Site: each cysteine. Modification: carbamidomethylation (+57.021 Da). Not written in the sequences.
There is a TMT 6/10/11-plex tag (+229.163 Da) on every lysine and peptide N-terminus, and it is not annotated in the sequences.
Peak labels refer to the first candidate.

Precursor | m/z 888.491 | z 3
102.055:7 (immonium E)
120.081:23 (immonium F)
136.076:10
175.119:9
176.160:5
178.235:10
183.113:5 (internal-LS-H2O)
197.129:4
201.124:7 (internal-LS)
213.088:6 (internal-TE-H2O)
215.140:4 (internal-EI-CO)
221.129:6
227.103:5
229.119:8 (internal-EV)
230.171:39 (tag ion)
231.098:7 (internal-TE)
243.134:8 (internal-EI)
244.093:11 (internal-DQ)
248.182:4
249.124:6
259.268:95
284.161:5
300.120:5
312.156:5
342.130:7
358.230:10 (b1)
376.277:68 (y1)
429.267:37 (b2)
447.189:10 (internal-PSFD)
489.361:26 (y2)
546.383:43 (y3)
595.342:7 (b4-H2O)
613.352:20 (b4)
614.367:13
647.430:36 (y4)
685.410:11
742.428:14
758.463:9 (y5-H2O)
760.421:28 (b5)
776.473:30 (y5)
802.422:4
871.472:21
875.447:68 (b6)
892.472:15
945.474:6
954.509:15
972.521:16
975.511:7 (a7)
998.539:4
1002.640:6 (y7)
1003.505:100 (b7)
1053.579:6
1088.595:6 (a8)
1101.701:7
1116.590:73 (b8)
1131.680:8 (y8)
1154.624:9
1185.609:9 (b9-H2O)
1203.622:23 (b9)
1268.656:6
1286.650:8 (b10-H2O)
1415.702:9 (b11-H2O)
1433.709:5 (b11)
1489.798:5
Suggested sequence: QAPSFDQLSTEVEILETGIK [0.99]
Theoretical neutral mass: 2662.4471 Da; Protein's organism: Bacillus subtilis; Neutral mass: 2662.451 Da

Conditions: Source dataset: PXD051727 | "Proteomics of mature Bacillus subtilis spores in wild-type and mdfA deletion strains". The material is from Bacillus subtilis PY79. Conditions of this sample: strain: PY79; material: mature spores; extract: high pH reversed-phase peptide fraction; fraction: 3. The proteins underwent trypsin digestion. For these measurements the instrument was Orbitrap Fusion.